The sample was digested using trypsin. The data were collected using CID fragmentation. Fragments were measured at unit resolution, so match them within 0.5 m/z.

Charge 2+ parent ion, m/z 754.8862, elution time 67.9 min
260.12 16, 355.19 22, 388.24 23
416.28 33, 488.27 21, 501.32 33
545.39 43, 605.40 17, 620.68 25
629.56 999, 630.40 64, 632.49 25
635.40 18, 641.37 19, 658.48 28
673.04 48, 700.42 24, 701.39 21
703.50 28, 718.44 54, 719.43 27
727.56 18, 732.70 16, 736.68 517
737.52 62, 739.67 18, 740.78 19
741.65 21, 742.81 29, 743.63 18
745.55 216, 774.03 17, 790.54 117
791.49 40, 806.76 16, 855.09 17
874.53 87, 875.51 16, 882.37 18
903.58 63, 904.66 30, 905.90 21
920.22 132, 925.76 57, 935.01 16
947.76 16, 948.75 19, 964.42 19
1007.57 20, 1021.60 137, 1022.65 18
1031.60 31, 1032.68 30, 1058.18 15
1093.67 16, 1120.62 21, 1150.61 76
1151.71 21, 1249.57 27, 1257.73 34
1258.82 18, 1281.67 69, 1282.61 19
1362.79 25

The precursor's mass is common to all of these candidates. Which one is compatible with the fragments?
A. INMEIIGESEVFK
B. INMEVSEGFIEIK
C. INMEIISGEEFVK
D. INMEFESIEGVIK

D

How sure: confident
Fragment ions:
416.28	y4
488.27	b4
545.39	y5
658.48	y6
745.55	y7
874.53	y8
875.51	y8 M+1
1021.60	y9
1022.65	y9 M+1
1249.57	b11
1281.67	y11
1282.61	y11 M+1
1362.79	b12